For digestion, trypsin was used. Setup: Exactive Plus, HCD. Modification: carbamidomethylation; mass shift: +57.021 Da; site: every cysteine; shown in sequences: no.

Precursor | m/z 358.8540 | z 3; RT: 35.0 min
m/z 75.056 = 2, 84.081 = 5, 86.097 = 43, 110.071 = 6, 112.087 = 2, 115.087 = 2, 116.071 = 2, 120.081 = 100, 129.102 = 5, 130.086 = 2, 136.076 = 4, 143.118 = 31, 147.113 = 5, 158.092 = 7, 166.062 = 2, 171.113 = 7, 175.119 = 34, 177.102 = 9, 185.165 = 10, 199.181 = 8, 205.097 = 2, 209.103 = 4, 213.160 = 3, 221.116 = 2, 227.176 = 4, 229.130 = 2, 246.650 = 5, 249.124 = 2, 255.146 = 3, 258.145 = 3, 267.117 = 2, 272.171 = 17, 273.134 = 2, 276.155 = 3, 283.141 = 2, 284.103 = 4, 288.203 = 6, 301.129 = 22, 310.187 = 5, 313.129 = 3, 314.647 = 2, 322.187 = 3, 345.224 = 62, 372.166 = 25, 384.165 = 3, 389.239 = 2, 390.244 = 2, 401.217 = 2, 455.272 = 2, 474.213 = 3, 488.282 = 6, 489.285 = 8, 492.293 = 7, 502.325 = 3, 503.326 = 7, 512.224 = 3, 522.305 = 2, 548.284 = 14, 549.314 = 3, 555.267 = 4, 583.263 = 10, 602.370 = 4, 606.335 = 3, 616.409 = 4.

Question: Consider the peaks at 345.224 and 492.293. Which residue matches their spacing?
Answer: A residue mass of 147.068, that of phenylalanine (F), matches the observed gap of 147.069.

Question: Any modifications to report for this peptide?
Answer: No reportable modification.

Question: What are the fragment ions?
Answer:
immonium F	120.08
y3	345.22
immonium L/I	86.10
y1	175.12
int. GI-28	143.12
b3	372.17
b2	301.13
b6	583.26
int. GF-28	177.10
y1-17	158.09
y4	492.29
int. GI	171.11
y2	288.20
immonium H	110.07
y4(2+)	246.65
immonium Y	136.08
a6	555.27
int. HA	209.10
y5	549.31
y6	606.34
int. GF	205.10
immonium R-17	112.09
a2	273.13
int. APGG	283.14

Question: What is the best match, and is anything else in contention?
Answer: YHAPGGFGIR (99%)

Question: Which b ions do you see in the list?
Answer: b2, b3 and b6.

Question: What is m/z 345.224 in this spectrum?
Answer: m/z 345.224 corresponds to y3, i.e. the last 3 residues (GIR), charge 1+.

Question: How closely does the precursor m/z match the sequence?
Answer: The calculated m/z comes out at 358.8542, for an error of -0.5 ppm.